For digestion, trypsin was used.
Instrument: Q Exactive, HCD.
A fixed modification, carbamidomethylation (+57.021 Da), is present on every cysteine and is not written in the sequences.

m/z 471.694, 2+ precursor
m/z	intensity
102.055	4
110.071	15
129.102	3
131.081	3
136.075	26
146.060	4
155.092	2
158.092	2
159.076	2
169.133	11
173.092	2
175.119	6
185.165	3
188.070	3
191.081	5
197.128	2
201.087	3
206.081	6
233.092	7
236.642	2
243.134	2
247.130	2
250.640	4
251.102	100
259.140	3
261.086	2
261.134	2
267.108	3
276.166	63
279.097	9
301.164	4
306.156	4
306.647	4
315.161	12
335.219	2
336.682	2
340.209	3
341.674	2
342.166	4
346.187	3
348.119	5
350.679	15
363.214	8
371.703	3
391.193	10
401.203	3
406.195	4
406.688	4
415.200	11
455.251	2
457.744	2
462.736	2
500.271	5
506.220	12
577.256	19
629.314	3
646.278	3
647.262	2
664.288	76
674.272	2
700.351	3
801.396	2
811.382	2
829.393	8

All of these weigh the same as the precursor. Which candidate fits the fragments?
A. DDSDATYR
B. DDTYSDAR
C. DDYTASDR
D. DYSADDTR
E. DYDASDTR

Option D. Matched b and y ions by option: 1 for A, 1 for B, 1 for C, 7 for D and 5 for E.

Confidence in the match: confident
Peak identities: 131.081 (internal-SA-CO), 136.075 (immonium Y), 158.092 (y(1)-NH3), 159.076 (internal-SA), 175.119 (y(1)), 251.102 (a(2)), 259.140 (y(2)-NH3), 261.086 (b(2)-H2O), 276.166 (y(2)), 279.097 (b(2)), 348.119 (b(3)-H2O), 391.193 (y(3)), 506.220 (y(4)), 577.256 (y(5)), 646.278 (y(6)-H2O), 647.262 (y(6)-NH3), 664.288 (y(6))